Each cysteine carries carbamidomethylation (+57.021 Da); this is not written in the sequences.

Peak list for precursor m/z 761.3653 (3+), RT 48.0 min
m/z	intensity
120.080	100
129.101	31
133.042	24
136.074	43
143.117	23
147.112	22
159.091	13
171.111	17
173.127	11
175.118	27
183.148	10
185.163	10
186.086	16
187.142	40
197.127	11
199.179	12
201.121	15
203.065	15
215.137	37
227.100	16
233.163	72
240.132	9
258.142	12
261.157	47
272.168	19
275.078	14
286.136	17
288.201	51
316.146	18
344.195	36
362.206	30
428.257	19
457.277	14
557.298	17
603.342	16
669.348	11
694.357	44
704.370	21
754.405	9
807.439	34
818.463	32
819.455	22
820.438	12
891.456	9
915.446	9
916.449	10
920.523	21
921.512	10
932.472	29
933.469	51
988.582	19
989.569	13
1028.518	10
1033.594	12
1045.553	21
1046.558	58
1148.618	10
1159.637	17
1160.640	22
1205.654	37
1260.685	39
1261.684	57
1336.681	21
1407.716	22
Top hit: SDLCNADVAMGDLLIHEGVPR
Match probability: 0.99
Chemical formula: C95H156N28O33S2
Calculated mass: 2281.0831 Da
Mass error: -4.0 ppm
Intensity explained: 24%
Backbone bonds with an ion: 14 of 20
Stretches of unproven order: S1-D2, C4-V8, G18-V19
Explained peaks: imm C(cam) = 133.042; y1 = 175.118; b2 = 203.065; y2 = 272.168; internal ADV = 286.136; b3 = 316.146; y4 = 428.257; y5 = 557.298; y6 = 694.357; y13(2+) = 704.370; y7 = 807.439; y8 = 920.523; y9 = 1033.594; y10 = 1148.618; y11 = 1205.654; y12 = 1336.681; y13 = 1407.716

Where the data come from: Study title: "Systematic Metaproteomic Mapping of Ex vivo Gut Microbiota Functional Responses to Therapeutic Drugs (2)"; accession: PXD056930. Sample details: organism: human gut metagenome; material: feces (ex vivo cultured gut microbiota). Digestion of the proteins employed trypsin. Acquired on Orbitrap Exploris 480 with HCD.